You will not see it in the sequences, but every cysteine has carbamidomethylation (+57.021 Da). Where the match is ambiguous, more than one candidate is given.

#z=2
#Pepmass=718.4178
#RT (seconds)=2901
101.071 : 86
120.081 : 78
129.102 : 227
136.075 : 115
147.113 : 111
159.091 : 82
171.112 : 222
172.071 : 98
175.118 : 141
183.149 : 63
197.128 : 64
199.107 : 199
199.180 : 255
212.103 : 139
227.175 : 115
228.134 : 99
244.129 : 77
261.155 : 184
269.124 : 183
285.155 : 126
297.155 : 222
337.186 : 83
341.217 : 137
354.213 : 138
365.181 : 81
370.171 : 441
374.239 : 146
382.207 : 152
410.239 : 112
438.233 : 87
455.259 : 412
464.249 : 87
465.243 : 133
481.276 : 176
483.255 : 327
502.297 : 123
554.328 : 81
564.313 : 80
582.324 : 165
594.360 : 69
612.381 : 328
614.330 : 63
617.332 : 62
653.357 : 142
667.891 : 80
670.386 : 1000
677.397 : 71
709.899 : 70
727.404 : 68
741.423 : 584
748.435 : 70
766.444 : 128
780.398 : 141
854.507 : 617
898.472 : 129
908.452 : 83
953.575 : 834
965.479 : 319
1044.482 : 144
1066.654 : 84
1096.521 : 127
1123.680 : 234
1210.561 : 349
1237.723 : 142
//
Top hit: TPNGIVLAPAQLNK
Assignment confidence: confident
Modifications: none; Molecular formula: C64H110N18O19; Share of listed intensity explained: 72%; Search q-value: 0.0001; Neutral mass: 1434.821 Da
Peak annotations:
immonium Q: 101.071
y1-H2O: 129.102
y1: 147.113
a2: 171.112
int(NG): 172.071
b2: 199.107
int(PN): 212.103
int(LN): 228.134
y2-NH3: 244.129
y2: 261.155
int(PNG): 269.124
a3: 285.155
int(PAQ): 297.155
b4: 370.171
y3: 374.239
int(PNGI): 382.207
int(PAQL): 410.239
a5: 455.259
b5-H2O: 465.243
int(PNGIV): 481.276
b5: 483.255
y4: 502.297
a6: 554.328
b6-H2O: 564.313
b6: 582.324
int(PNGIVL): 594.360
y6-NH3: 653.357
y13++: 667.891
y6: 670.386
b7-H2O: 677.397
prec-NH3++: 709.899
y7: 741.423
b8-H2O: 748.435
b8: 766.444
y8: 854.507
y9: 953.575
y10: 1066.654
y11: 1123.680
y12: 1237.723
Further peaks fit a co-eluting peptide: IINMGQYNLTNR (2+), giving y1 175.118, b2 227.175, b3 341.217, y5 617.332, y6 780.398, y7 908.452, y8 965.479, y9 1096.521, y10 1210.561

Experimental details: Source organism: Actinia fragacea. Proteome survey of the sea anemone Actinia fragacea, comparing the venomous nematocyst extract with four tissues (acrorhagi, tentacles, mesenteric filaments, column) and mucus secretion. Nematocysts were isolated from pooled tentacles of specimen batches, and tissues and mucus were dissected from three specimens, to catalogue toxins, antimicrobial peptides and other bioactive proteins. Sample conditions: material: nematocysts; extract: SDT buffer protein extract, trypsin digest. The proteins underwent trypsin digestion. Acquisition was done on Q Exactive HF.